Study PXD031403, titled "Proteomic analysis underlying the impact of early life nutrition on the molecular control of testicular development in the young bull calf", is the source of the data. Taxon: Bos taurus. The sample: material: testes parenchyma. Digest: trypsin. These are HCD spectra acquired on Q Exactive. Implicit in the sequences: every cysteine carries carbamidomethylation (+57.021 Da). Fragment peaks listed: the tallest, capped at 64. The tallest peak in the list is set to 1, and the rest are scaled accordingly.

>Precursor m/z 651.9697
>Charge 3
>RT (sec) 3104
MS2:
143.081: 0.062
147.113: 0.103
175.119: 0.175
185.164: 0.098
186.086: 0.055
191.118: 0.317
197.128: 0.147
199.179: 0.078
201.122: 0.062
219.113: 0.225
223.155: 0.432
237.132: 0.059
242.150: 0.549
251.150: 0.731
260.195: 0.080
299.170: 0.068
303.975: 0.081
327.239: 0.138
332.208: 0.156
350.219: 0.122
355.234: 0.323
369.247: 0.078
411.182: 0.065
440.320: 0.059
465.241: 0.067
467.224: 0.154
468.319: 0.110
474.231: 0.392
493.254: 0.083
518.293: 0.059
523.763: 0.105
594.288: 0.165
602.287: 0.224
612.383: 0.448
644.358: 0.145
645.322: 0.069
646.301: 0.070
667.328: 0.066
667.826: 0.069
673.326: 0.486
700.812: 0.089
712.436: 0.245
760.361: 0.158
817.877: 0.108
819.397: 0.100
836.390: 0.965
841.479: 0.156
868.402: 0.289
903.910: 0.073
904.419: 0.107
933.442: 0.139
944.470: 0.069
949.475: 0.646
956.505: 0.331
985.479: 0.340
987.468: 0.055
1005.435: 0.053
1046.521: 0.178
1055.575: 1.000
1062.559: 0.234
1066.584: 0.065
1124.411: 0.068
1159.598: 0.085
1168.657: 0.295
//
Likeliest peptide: no peptide assigned
Measured neutral mass: 1952.887 Da